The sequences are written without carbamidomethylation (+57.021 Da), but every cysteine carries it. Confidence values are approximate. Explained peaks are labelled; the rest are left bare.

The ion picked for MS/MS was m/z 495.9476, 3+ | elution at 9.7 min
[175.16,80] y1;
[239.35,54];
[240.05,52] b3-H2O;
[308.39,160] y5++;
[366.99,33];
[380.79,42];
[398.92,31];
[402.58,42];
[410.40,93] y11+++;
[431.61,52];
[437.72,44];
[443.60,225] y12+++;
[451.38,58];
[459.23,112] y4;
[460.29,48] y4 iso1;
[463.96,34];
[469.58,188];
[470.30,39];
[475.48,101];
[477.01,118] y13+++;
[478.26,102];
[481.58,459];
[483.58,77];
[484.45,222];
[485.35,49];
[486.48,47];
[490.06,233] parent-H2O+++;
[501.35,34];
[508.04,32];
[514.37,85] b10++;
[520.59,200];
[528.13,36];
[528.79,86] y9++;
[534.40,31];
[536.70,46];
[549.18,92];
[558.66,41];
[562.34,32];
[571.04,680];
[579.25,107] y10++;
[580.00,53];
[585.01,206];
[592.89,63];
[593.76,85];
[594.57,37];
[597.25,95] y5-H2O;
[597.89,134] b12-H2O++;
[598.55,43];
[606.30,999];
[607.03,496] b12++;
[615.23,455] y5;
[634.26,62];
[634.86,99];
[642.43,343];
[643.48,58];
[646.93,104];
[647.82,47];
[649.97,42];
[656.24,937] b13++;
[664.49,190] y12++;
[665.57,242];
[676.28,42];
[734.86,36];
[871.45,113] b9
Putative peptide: GTVATGRVERGQVR
Probability: 0.99
PTMs: none
Molecular formula: C60H108N24O20
Calculated monoisotopic mass: 1484.8172 Da
Backbone bonds with an ion: 9 of 13
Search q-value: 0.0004
Protein's organism: Trichococcus patagoniensis
Observed mass: 1484.821 Da
Order not fixed by the main ion series: G6-E9, G11-Q12

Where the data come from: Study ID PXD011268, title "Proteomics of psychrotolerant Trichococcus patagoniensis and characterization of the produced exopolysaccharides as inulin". The sample derives from Trichococcus patagoniensis. Recorded for this sample: strain: DSM 18806T; material: cells; treatment: growth at 0 °C; extract: French press lysate, in-gel tryptic digest; fraction: gel slice b. The peptides come from proteins digested with trypsin. Fragment spectra were generated by CID and measured on LTQ Orbitrap. The fragment scans are low resolution (about ±0.5 m/z).